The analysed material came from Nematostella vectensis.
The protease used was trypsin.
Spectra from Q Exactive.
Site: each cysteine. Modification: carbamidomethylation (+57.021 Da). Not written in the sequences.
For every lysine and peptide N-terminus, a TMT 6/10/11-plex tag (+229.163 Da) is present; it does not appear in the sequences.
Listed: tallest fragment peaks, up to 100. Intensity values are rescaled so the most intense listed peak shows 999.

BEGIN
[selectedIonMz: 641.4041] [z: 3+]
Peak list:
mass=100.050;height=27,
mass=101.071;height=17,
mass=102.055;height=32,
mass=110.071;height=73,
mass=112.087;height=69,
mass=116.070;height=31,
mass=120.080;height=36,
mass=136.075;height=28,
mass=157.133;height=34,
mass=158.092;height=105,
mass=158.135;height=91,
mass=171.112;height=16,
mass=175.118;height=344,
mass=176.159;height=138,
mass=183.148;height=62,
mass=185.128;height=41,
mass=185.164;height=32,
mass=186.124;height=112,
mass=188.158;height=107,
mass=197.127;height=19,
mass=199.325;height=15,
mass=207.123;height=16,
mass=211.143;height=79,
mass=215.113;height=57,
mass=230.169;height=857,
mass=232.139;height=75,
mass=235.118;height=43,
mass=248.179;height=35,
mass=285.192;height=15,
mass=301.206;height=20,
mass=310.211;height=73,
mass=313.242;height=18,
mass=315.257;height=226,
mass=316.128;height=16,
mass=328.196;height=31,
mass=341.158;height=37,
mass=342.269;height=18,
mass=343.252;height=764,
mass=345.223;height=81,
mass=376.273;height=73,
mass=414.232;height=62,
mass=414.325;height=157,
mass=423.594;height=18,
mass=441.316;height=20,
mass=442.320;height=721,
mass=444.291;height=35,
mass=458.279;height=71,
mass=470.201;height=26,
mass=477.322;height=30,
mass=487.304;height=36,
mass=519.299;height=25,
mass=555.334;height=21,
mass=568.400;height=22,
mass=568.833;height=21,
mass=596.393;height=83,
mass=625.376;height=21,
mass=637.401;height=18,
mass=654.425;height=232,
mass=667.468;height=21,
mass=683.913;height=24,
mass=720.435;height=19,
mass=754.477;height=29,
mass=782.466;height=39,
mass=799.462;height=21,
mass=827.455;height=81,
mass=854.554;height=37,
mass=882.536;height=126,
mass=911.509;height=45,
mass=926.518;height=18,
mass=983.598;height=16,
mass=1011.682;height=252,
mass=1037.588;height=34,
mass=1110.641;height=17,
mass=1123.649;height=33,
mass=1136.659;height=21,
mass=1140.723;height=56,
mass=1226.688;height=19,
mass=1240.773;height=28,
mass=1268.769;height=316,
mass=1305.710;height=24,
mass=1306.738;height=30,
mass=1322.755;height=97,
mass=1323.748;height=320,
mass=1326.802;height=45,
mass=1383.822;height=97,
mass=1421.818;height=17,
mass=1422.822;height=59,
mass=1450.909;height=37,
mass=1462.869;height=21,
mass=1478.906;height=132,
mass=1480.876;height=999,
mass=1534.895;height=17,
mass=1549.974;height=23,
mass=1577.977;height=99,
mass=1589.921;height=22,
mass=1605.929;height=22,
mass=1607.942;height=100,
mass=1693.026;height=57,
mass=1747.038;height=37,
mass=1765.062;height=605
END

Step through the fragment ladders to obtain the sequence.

The neutral mass calculated from the precursor m/z 641.4041 and charge 3+ is 1921.190 Da.

The y series goes from the C-terminus, and its starting value is water plus a proton (19.018):
y1 175.118: +156.100 = R
y2 232.139: +57.021 = G
y3 345.223: +113.084 = L/I
y4 444.291: +99.068 = V
y6 654.425: +210.134 = a mass that would fit L/I + P
y7 1011.682: +357.257 = K(+229.16)
y8 1140.723: +129.041 = E
y9 1326.802: +186.079 = W
y10 1383.822: +57.020 = G
y11 1480.876: +97.054 = P
Spacing between the final y ion and MH+: 441.32 = a mass that would fit L/I + V, after taking off the terminal +229.16

b series, read from the N-terminus, starting from a proton (1.007):
b1 343.252: +342.245 = L/I with the terminal +229.16
b2 442.320: +99.068 = V
b4 596.393: +154.073 = a mass that would fit G + P
b5 782.466: +186.073 = W
b6 911.509: +129.043 = E
b7 1268.769: +357.260 = K(+229.16)
b9 1478.906: +210.137 = a mass that would fit L/I + P
b10 1577.977: +99.071 = V
Interval from the last b ion to the full peptide (MH+ less H2O): 326.21 = residues not identified by this step

So far the sequence reads LVPGWEK<gap 210.137>VLGR, with masses in place of the unread parts. L is written for L/I.

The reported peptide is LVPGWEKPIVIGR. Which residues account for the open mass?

210.137: PI, 210.137 by calculation
The peptide's calculated mass is 1921.192 Da.

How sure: 99%
Annotation:
1480.876 → y_11
230.169 → cleaved tag
343.252 → b_1
442.320 → b_2
175.118 → y_1
1268.769 → b_7
1011.682 → y_7
654.425 → y_6
315.257 → a_1
414.325 → a_2
1478.906 → b_9
158.092 → y_1-NH3
1577.977 → b_10
1383.822 → y_10
596.393 → b_4
345.223 → y_3
827.455 → int. PGWEK
211.143 → int. PI
232.139 → y_2
310.211 → int. PIV
112.087 → immonium R-NH3
183.148 → int. PI-CO
215.113 → y_2-NH3
1140.723 → y_8
911.509 → b_6
1326.802 → y_9
782.466 → b_5
341.158 → int. PGW
1450.909 → a_9
487.304 → int. EK
444.291 → y_4
102.055 → immonium E
328.196 → y_3-NH3
754.477 → a_5
1240.773 → a_7
470.201 → int. PGWE
1549.974 → a_10
568.400 → a_4
1462.869 → y_11-H2O
667.468 → int. KPIV
197.127 → int. VP
637.401 → y_6-NH3
171.112 → int. IG
316.128 → int. WE